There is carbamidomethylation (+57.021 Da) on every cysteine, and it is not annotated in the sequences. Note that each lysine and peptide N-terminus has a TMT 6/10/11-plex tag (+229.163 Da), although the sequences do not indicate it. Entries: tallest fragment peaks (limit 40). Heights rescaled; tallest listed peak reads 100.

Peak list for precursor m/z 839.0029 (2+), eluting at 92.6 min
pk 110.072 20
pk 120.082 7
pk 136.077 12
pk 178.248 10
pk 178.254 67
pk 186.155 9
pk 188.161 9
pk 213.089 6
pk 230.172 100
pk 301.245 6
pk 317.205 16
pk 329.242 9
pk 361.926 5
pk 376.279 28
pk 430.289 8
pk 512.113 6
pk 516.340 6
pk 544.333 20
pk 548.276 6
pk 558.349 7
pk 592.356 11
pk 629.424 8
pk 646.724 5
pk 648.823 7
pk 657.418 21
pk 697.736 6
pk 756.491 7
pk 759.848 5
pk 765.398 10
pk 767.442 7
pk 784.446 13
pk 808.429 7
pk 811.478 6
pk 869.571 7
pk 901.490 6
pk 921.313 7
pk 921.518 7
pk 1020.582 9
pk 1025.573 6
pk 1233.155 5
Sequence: SINIVLTDSEK [0.99]
Chemical formula: C68[13C]8H131N15[15N]2O24
Monoisotopic mass: 1675.9762 Da
Precursor mass error: +9.0 ppm
Matched intensity: 49%
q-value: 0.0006
Protein: Uncharacterized protein (Dhaf_0837, B8FX14)
Location: 44-54
Protein's organism: Desulfitobacterium hafniense
Peak identities: 230.172 -> whole tag, 317.205 -> b1, 376.279 -> y1, 430.289 -> b2, 516.340 -> a3, 544.333 -> b3, 592.356 -> y3, 629.424 -> a4, 657.418 -> b4, 756.491 -> b5, 808.429 -> y5, 869.571 -> b6, 921.518 -> y6, 1020.582 -> y7

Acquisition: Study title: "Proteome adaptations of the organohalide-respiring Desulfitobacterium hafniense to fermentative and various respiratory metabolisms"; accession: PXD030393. The sample comes from Desulfitobacterium hafniense DCB-2. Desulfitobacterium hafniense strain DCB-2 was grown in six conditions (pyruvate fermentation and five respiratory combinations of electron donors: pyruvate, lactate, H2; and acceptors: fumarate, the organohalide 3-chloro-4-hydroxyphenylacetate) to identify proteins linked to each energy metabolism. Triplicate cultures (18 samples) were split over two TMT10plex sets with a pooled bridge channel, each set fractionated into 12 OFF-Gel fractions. Recorded for this sample: strain: DCB-2; material: cells; extract: OFF-Gel peptide fraction; fraction: 02. Protein cleavage by trypsin. The instrument in this experiment was Orbitrap Fusion Lumos; ions were fragmented by HCD.